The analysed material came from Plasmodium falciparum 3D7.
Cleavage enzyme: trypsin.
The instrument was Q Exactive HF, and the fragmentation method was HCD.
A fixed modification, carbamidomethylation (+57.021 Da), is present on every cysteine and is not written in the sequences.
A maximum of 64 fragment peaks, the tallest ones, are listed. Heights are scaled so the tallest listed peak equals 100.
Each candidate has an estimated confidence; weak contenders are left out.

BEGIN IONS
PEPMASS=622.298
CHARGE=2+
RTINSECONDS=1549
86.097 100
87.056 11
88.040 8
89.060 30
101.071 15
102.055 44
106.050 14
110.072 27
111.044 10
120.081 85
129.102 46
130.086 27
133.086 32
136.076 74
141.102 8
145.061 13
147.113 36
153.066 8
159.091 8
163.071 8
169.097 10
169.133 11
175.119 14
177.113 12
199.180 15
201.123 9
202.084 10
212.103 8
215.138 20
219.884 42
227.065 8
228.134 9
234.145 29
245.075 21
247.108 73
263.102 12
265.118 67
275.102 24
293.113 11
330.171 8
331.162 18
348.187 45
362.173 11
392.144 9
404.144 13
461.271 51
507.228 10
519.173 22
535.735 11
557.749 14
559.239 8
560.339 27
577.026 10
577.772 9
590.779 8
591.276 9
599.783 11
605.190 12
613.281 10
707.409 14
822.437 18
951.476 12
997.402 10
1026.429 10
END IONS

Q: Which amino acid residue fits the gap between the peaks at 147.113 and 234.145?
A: The gap amounts to 87.032; the matching residue is serine (S) at residue mass 87.032.

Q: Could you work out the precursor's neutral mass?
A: It is 1242.581 Da, since (m/z − 1.00728) × 2 gives that value.

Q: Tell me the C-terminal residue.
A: Lysine, symbol K.

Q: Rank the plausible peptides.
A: EYEDFVLNSK
Estimated confidence: 0.99

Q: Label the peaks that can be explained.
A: 147.11 (y1 +K) | 234.15 (y2 +S) | 348.19 (y3 +N) | 461.27 (y4 +L) | 560.34 (y5 +V) | 707.41 (y6 +F) | 822.44 (y7 +D) | 951.48 (y8 +E) | 293.11 (b2 +EY) | 129.10 (y1-H2O) | 130.09 (y1-NH3) | 331.16 (y3-NH3) | 275.10 (b2-H2O) | 404.14 (b3-H2O) | 519.17 (b4-H2O) | 102.06 (a1) | 265.12 (a2) | 227.07 (int(ED-H2O)) | 228.13 (int(LN)) | 245.08 (int(ED)) | 263.10 (int(DF)) | 362.17 (int(DFV)) | 392.14 (int(EDF)) | 86.10 (immonium L/I) | 87.06 (immonium N) | 88.04 (immonium D) | 120.08 (immonium F) | 136.08 (immonium Y)

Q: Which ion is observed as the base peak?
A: The peak at m/z 86.097 is assigned to immonium L/I, which represents the immonium ion of leucine or isoleucine.

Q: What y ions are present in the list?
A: y1, y2, y3, y4, y5, y6, y7 and y8.

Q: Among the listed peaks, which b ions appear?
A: b2.

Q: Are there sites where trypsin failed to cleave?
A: None were missed.